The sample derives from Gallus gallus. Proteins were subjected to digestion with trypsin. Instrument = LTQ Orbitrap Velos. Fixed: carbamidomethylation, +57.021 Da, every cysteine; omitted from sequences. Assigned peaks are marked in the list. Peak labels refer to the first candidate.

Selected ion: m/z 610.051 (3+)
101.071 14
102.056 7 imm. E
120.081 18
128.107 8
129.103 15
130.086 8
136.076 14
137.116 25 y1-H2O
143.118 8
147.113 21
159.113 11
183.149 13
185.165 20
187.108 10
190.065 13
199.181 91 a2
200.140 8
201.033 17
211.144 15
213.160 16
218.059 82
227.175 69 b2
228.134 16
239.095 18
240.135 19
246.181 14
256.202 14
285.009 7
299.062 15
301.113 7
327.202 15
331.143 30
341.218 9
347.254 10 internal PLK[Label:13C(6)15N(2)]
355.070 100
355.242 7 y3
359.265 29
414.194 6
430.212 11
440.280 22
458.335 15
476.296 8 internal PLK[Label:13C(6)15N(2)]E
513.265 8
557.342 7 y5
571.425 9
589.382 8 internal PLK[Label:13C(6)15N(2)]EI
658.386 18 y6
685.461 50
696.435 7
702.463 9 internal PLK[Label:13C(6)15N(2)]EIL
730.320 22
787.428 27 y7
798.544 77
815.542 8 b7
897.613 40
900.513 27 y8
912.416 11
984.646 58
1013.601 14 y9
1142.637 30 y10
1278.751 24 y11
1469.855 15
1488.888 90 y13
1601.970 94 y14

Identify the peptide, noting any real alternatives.
LILPLK[Label:13C(6)15N(2)]EILETTTSLK[Label:13C(6)15N(2)] (prob. 0.99)

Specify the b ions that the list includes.
b2 and b7.

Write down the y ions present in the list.
y3, y5, y6, y7, y8, y9, y10, y11, y13 and y14.